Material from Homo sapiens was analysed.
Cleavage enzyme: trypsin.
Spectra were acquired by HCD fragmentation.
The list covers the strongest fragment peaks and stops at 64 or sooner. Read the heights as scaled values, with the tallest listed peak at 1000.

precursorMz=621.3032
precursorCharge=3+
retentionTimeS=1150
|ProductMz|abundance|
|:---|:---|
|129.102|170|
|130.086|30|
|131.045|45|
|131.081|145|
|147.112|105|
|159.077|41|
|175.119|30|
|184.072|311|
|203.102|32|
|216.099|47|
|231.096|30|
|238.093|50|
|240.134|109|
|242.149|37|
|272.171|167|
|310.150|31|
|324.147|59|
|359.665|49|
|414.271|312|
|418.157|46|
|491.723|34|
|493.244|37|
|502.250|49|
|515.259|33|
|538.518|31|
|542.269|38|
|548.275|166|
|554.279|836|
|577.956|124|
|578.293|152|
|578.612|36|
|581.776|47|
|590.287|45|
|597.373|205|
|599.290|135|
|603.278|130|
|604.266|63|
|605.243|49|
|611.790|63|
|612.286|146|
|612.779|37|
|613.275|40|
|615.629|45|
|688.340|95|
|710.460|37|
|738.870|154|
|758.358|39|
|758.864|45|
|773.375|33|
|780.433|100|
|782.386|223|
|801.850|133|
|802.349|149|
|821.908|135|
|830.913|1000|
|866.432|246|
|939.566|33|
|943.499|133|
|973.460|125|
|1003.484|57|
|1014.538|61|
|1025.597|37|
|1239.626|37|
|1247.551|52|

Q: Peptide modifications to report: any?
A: Yes, namely carbamylation on the N-terminus.

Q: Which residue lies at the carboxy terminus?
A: K = lysine.

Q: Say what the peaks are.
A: 147.11 y1, 414.27 y4, 780.43 y7, 943.50 y8, 1014.54 y9, 688.34 y12^2+, 738.87 y13^2+, 782.39 y14^2+, 830.91 y15^2+, 554.28 y15^3+, 866.43 y16^2+, 577.96 y16^3+, 131.05 b1, 801.85 b15^2+, 129.10 y1-H2O, 130.09 y1-NH3, 773.38 y14-H2O^2+, 821.91 y15-H2O^2+, 184.07 b2-H2O, 615.63 prec-NH3^3+, 578.29 y16^3+ 13C, 802.35 b15^2+ 13C

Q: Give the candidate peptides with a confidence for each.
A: [+43.0058]-SAPSTHSHAYTQHPGIK
Estimated confidence: 0.99